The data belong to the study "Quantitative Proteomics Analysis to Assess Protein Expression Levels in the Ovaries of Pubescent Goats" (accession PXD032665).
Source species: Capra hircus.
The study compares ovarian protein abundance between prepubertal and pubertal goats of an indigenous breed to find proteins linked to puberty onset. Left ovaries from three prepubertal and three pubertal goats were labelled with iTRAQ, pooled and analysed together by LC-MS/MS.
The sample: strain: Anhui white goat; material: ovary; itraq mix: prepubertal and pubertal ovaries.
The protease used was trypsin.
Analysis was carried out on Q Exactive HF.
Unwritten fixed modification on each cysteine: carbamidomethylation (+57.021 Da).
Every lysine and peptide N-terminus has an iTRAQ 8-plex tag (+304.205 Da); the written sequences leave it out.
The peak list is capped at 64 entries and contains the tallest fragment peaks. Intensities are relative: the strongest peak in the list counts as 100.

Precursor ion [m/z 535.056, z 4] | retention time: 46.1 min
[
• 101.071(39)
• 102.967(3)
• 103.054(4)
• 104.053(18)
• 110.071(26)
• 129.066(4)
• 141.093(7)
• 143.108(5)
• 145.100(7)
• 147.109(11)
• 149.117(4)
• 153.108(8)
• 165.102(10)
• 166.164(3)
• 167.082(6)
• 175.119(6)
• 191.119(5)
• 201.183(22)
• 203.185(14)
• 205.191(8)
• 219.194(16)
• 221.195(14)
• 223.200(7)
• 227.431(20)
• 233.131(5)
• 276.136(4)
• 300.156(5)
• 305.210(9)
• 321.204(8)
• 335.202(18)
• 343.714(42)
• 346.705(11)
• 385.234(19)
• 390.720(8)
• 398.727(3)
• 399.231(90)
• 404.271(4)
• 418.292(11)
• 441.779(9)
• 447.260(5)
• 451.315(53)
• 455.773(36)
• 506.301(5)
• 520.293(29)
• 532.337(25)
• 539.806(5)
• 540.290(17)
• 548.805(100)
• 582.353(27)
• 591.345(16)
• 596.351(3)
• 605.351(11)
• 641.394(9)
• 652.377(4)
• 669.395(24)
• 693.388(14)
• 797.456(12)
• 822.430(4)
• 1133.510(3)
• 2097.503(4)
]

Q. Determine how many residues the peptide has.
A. It contains 13 residues.

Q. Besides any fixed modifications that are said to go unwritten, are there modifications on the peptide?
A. No modification to report.

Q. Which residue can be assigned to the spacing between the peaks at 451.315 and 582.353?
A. The gap is 131.038, which matches methionine (M), residue mass 131.040.

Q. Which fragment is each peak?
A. {"y1": 451.315, "y2": 582.353, "b1": 418.292, "b2": 532.337, "b3": 669.395, "b3++": 335.202, "b4": 797.456, "b4++": 399.231, "b5++": 455.773, "b6++": 520.293, "b7++": 548.805, "b8++": 605.351, "y3-NH3": 693.388, "b3-NH3": 652.377, "b4-NH3++": 390.720, "b5-NH3++": 447.260, "b7-H2O++": 539.806, "b7-NH3++": 540.290, "a3": 641.394, "internal-FQ": 276.136, "internal-LEG": 300.156, "imm Q": 101.071, "imm M": 104.053, "imm H": 110.071, "whole tag": 305.210}

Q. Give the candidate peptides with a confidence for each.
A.
#1 LNHQLEGLAFQMK - 0.99

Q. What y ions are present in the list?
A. y1 and y2.

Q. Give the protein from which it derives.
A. Apolipoprotein A-IV (A0A8C2NWY7), residues 363 to 375 (shared; other genes: 1).

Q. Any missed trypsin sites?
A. Missed sites: 0.

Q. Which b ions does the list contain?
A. b1, b2, b3, b4, b5, b6, b7 and b8.